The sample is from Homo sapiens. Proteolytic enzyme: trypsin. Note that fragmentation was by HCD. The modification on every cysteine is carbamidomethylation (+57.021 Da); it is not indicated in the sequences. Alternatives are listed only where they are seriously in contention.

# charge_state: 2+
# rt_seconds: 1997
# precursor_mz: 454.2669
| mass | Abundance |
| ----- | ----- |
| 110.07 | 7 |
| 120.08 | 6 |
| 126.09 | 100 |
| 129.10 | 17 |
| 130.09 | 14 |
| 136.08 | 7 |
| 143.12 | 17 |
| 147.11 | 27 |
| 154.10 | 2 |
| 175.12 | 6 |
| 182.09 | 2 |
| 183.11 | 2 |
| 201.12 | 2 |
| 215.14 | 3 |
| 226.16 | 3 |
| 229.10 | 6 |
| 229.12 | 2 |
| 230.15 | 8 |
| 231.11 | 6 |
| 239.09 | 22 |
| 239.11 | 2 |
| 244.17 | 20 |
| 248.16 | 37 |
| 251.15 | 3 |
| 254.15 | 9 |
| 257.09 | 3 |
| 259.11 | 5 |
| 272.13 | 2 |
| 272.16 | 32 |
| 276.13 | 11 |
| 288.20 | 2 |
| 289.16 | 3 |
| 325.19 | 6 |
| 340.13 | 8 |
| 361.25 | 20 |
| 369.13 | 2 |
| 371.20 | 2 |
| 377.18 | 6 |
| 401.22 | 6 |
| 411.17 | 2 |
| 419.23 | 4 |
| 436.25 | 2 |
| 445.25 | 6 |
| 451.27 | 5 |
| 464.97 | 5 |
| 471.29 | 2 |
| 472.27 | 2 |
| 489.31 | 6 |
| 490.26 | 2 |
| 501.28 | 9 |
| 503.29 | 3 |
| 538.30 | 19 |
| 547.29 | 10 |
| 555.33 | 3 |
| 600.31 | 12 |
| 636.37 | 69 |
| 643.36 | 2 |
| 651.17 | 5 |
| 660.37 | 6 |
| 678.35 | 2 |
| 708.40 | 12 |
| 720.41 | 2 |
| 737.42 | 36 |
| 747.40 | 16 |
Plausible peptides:
1) [Acetyl]-KTFQITK (uncertain)
2) [Acetyl]-KTFQLTK (uncertain)
These differ only by I and L, which have the same mass.
Fragment matches (best match):
y1: 147.11
y2: 248.16
y3: 361.25
y4: 489.31
y5: 636.37
y6: 737.42
b2: 272.16
b3: 419.23
b4: 547.29
y1-H2O: 129.10
y1-NH3: 130.09
y2-H2O: 230.15
y4-H2O: 471.29
b2-H2O: 254.15
b3-H2O: 401.22
a1: 143.12
a2: 244.17
int IT: 215.14
int FQ: 276.13
int TFQ: 377.18
int TFQI: 490.26
immonium F: 120.08